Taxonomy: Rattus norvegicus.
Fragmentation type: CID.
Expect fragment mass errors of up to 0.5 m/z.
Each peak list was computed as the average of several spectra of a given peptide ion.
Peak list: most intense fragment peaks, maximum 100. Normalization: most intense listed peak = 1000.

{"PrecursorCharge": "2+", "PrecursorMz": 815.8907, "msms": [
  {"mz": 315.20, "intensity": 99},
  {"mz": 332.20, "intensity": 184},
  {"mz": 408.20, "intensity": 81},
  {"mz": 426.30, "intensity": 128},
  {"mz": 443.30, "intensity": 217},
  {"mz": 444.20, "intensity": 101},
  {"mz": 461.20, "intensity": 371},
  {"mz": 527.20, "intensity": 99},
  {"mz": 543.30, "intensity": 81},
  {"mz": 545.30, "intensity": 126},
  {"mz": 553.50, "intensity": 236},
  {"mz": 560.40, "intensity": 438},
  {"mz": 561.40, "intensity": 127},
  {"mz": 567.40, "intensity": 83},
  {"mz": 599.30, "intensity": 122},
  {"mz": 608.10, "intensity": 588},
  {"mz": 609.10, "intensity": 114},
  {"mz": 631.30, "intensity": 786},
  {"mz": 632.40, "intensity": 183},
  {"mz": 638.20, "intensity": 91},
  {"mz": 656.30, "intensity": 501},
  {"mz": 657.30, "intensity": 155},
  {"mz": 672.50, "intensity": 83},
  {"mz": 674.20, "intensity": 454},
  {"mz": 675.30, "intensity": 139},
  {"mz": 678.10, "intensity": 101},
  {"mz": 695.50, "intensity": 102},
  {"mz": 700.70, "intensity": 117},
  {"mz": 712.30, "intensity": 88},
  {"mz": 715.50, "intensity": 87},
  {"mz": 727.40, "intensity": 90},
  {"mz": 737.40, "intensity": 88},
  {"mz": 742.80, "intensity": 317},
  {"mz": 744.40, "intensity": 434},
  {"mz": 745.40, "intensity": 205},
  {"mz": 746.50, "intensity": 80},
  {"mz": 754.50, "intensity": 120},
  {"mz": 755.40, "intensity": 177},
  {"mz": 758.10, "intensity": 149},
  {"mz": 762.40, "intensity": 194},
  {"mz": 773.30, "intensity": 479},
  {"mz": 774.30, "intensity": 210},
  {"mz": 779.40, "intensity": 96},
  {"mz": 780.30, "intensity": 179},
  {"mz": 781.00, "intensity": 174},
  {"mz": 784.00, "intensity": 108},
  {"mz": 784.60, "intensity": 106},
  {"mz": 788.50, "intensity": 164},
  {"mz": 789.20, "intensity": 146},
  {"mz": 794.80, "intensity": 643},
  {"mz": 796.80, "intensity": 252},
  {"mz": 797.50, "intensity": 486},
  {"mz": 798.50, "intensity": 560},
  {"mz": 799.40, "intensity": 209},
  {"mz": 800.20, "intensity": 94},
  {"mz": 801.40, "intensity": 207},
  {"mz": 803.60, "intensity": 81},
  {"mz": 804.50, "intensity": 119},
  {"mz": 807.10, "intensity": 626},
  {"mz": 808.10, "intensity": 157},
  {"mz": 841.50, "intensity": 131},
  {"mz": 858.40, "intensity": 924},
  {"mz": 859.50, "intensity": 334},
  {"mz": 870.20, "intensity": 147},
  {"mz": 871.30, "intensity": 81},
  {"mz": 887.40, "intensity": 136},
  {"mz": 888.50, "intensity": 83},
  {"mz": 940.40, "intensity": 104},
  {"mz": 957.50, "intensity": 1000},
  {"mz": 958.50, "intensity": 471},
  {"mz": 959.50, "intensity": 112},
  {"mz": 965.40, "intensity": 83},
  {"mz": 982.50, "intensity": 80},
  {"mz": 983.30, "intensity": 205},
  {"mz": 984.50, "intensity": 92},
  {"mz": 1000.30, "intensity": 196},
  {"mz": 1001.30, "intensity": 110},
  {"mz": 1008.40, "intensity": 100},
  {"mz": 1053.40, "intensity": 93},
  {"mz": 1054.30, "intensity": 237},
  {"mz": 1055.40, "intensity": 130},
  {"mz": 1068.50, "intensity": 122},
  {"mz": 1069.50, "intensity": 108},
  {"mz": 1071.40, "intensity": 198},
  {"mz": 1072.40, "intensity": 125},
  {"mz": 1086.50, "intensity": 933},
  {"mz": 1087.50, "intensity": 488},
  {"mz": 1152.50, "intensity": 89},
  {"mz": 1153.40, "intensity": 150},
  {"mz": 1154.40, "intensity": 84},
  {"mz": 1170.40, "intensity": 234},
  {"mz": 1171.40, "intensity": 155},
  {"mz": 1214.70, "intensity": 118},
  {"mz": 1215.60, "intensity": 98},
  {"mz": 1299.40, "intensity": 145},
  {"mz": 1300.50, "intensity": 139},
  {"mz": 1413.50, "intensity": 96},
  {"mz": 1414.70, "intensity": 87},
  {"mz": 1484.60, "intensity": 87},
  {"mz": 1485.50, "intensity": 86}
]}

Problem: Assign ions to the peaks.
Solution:
y3	332.20
y4	461.20
y5	560.40
y6	631.30
y7	744.40
y8	858.40
y9	957.50
y10	1086.50
y11	1214.70
y11^2	608.10
y12^2	672.50
b5	545.30
b6	674.20
b7	773.30
b8	887.40
b10	1071.40
b13	1413.50
b14	1484.60
b14^2	742.80
y7-NH3	727.40
y10-H2O	1068.50
b5-H2O	527.20
b10-H2O	1053.40
b11-H2O	1152.50
precursor-H2O^2	807.10
y5 13C	561.40
y6 13C	632.40
b6 13C	675.30
y7 13C	745.40
b7 13C	774.30
y8 13C	859.50
b8 13C	888.50
y9 13C	958.50
b10 13C	1072.40
y10 13C	1087.50
y11 13C	1215.60
b13 13C	1414.70
b14 13C	1485.50

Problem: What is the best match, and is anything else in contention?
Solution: {"C[+39.9949]SGEKEVNLAVENAK": "99%"}

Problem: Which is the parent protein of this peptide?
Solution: 4-trimethylaminobutyraldehyde dehydrogenase (Aldh9a1, Q9JLJ3), residues 45 to 59.

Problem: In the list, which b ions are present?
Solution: b5, b6, b7, b8, b10, b13 and b14.

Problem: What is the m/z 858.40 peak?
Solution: The ion observed at m/z 858.40 is y8. It represents the last 8 residues (NLAVENAK), charge 1+.